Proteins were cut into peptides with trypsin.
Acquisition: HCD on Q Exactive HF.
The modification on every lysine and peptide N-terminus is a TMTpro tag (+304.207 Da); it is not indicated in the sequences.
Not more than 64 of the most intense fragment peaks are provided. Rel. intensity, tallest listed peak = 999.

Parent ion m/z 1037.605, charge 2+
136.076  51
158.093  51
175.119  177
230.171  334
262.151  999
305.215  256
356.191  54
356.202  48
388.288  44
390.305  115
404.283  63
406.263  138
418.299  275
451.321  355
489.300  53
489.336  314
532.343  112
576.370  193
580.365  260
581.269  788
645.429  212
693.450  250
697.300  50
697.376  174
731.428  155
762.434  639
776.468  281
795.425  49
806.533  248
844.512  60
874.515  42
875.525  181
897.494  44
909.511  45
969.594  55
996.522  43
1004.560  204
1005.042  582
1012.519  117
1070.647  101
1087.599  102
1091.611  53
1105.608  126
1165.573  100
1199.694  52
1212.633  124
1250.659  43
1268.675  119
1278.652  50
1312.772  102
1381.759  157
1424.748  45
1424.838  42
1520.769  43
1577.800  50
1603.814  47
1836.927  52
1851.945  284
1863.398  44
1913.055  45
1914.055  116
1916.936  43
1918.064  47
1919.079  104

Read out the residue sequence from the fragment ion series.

The precursor at m/z 1037.605 with charge 2+ has a neutral mass of 2073.195 Da.

y ladder from the C-terminus, baseline water + proton = 19.018:
y1 451.321: +432.303 = K(+304.21)
y2 580.365: +129.044 = E
y3 693.450: +113.085 = L/I
y4 806.533: +113.083 = L/I
y5 969.594: +163.061 = Y
y6 1070.647: +101.053 = T
y7 1199.694: +129.047 = E
y8 1312.772: +113.078 = L/I
Remainder from the last y ion to MH+: 761.43 = an unassigned stretch

Take a proton (1.007) as the start and read the b series from the N-terminus:
b1 418.299: +417.292 = L/I with the terminal +304.21
b2 489.336: +71.037 = A
b3 576.370: +87.034 = S
b? 762.434: +186.064 = a gap that fits W, or A + D, or E + G (order open)
b? 875.525: +113.091 = L/I
b? 1004.560: +129.035 = E
b? 1105.608: +101.048 = T
b? 1268.675: +163.067 = Y
b? 1381.759: +113.084 = L/I
Subtracting water and the last b ion from MH+: 674.43 = an unassigned stretch

Putting the steps together: LAS[gap 186.064]LETYLLEK. This is not a full sequence. Read L as L or I.

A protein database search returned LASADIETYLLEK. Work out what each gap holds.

186.064 Da is AD, whose residues add up to 186.064.
The peptide's calculated mass is 2073.185 Da.

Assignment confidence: very high
Matched peaks: 136.076 immonium Y | 305.215 tag ion | 390.305 a(1) | 418.299 b(1) | 451.321 y(1) | 489.336 b(2) | 576.370 b(3) | 580.365 y(2) | 693.450 y(3) | 762.434 b(5) | 806.533 y(4) | 875.525 b(6) | 969.594 y(5) | 1004.560 b(7) | 1070.647 y(6) | 1087.599 b(8)-18 | 1105.608 b(8) | 1199.694 y(7) | 1250.659 b(9)-18 | 1268.675 b(9) | 1312.772 y(8) | 1381.759 b(10)